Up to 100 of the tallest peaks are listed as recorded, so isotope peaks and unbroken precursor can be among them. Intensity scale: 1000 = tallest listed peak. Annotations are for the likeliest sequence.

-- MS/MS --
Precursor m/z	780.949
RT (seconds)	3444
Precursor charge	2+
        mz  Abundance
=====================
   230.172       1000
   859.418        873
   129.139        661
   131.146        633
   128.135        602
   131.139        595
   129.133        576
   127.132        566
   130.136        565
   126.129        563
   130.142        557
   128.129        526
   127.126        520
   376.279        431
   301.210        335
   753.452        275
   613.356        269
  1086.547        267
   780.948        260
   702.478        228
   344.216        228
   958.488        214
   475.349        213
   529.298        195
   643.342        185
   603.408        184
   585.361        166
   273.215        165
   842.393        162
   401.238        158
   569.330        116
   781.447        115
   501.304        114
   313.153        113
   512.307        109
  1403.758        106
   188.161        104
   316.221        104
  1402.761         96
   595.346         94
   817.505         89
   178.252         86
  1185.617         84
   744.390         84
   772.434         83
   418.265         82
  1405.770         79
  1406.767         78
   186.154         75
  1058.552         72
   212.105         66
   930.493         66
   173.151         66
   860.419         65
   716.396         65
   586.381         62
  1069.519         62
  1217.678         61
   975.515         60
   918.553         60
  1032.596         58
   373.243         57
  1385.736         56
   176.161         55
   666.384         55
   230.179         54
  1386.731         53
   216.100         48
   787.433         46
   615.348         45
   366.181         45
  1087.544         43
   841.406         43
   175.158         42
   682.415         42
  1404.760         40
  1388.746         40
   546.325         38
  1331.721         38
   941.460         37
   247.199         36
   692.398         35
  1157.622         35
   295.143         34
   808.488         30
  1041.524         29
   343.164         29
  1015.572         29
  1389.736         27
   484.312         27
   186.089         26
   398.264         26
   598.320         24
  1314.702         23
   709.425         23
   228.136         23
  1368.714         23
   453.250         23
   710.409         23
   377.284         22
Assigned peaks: 126.129 tag reporter, 127.126 tag reporter, 127.132 tag reporter, 128.129 tag reporter, 128.135 tag reporter, 129.133 tag reporter, 129.139 tag reporter, 130.136 tag reporter, 130.142 tag reporter, 131.139 tag reporter, 131.146 tag reporter, 186.089 int(GQ), 216.100 int(NT), 228.136 int(VQ), 230.172 whole tag, 316.221 a1+, 343.164 int(DVQ), 344.216 b1+, 373.243 a2+, 376.279 y1+, 377.284 y1+ 13C, 401.238 b2+, 475.349 y2+, 501.304 a3+, 529.298 b3+, 586.381 y3-NH3+, 603.408 y3+, 615.348 a4+, 643.342 b4+, 702.478 y4+, 716.396 a5+, 744.390 b5+, 772.434 precursor-NH3++, 780.948 precursor++, 781.447 precursor++ 13C, 817.505 y5+, 841.406 b6-H2O+, 842.393 b6-NH3+, 859.418 b6+, 860.419 b6+ 13C, 918.553 y6+, 930.493 a7+, 941.460 b7-NH3+, 958.488 b7+, 1015.572 y7-NH3+, 1032.596 y7+, 1058.552 a8+, 1069.519 b8-NH3+, 1086.547 b8+, 1087.544 b8+ 13C, 1157.622 a9+, 1185.617 b9+, 1217.678 y9+
Assignment: (+229.16)-NGQNTDVQVK(+229.16) (prob. 0.99)
Mods: a TMT 6/10/11-plex tag on the N-terminus and a TMT 6/10/11-plex tag on K10
Elemental formula: C60[13C]8H115N17[15N]2O22
Calculated mass: 1559.8673 Da
Intensity explained: 78%
Cleavages seen: 9 of 9
Protein match: 2-alkenal reductase (Dhaf_4915, B8G0H3)
Organism: Desulfitobacterium hafniense
Measured neutral mass: 1559.883 Da

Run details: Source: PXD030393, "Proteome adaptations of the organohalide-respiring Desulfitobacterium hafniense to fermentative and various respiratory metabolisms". Origin (species): Desulfitobacterium hafniense DCB-2. The proteins underwent trypsin digestion. Peptides were fragmented with HCD and the spectra were recorded on Orbitrap Fusion Lumos.